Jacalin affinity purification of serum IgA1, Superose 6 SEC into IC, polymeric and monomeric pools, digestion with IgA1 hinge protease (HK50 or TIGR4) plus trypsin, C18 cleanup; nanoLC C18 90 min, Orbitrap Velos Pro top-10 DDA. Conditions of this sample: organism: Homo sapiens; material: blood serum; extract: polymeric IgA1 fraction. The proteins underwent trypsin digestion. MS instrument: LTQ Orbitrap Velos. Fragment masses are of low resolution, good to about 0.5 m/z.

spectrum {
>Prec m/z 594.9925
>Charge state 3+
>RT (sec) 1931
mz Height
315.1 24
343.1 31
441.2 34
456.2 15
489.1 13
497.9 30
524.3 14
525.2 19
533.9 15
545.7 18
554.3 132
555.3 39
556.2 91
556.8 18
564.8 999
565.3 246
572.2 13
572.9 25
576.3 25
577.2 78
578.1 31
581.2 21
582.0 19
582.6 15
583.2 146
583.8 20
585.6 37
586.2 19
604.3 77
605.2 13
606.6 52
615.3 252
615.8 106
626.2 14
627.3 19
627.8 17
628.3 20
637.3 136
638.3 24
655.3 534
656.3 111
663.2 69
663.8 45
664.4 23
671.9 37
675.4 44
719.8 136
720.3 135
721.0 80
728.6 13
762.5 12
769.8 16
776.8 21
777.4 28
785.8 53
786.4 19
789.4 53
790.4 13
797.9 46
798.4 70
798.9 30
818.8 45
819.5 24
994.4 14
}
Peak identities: 604.3 [y5]; 675.4 [y6 +A]; 789.4 [y7 +N]; 564.8 [y11++]; 615.3 [y12++ +T]; 671.9 [y13++ +L]; 785.8 [y15++ +DL]; 441.2 [b4]; 554.3 [b5 +L]; 655.3 [b6 +T]; 497.9 [b10++]; 637.3 [b6-H2O]; 556.2 [y11-NH3++ or y11-H2O++]; 719.8 [y14-NH3++ or y14-H2O++]; 555.3 [b5 13C]; 605.2 [y5 13C]; 638.3 [b6-H2O 13C]; 656.3 [b6 13C]; 790.4 [y7 13C]
ID: IVDLLTPGNANASEQLK (0.99)
Calculated mass: 1781.9523 Da
Bonds covered: 7 of 16
Residues whose order the peaks leave open: I1-V2, D3-L4, P7-A10, S13-K17